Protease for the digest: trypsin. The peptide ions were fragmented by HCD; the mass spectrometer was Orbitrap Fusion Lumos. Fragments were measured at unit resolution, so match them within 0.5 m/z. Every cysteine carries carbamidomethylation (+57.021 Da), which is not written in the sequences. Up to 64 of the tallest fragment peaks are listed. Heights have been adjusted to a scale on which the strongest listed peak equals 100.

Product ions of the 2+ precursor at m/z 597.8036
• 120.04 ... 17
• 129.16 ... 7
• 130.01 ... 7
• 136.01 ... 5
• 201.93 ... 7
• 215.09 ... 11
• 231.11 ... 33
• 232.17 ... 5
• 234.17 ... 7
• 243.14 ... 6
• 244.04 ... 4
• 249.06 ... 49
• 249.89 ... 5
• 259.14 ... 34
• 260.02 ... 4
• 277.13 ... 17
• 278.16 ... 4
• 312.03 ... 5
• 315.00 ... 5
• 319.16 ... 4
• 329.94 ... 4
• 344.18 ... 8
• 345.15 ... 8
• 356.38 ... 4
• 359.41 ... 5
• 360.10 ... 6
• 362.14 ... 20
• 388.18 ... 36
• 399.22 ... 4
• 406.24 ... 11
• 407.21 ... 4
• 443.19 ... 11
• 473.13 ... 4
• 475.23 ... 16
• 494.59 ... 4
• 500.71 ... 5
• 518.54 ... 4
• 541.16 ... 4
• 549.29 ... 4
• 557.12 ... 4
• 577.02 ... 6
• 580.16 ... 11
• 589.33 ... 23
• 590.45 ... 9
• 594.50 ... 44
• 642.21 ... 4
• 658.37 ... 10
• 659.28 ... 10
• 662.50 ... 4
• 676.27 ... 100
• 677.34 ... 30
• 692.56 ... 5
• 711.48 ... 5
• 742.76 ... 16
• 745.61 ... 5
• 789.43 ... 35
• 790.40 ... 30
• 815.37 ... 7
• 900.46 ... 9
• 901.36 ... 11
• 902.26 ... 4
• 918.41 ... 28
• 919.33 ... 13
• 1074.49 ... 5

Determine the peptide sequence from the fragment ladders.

Precursor m/z 597.8036 at 2+ works out to 1193.593 Da neutral mass.

Here is the y series, read from the C-terminus and starting from water plus a proton (19.018):
y2 234.17: +215.15 = a mass that would fit K/Q + S, or N + T
y3 362.14: +127.97 = K/Q
y4 475.23: +113.09 = L/I
y5 589.33: +114.10 = N
y6 676.27: +86.94 = S
y7 789.43: +113.16 = L/I
y8 918.41: +128.98 = E
From: last y ion; to: whole peptide (MH+); difference: 276.19 = a mass that would fit E + F, or E + M(+15.99), or L/I + Y

b series, read from the N-terminus, beginning at a proton (1.007):
b2 277.13: +276.12 = a mass that would fit E + F, or E + M(+15.99), or L/I + Y
b3 406.24: +129.11 = E

Combined: [276.12]ELSNL(K/Q)[215.15]. These steps give only the mass of each gap. L stands for leucine or isoleucine, which have the same mass.

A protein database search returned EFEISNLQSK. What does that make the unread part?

276.12 = EF (calculated 276.111)
215.15 = SK (calculated 215.127)
Its calculated mass is 1193.593 Da, and the precursor gives 1193.593.

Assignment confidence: 99%
What each peak is:
ion	m/z
imm(F)	120.04
y1-H2O	129.16
y1-NH3	130.01
y2	234.17
a2	249.06
b2-H2O	259.14
b2	277.13
y3-H2O	344.18
y3-NH3	345.15
y3	362.14
b3-H2O	388.18
b3	406.24
y4	475.23
y5	589.33
y5+i	590.45
y6-H2O	658.37
y6	676.27
y6+i	677.34
y7	789.43
b7-H2O	815.37
y8-H2O	900.46
y8-NH3	901.36
y8-NH3+i	902.26
y8	918.41
y8+i	919.33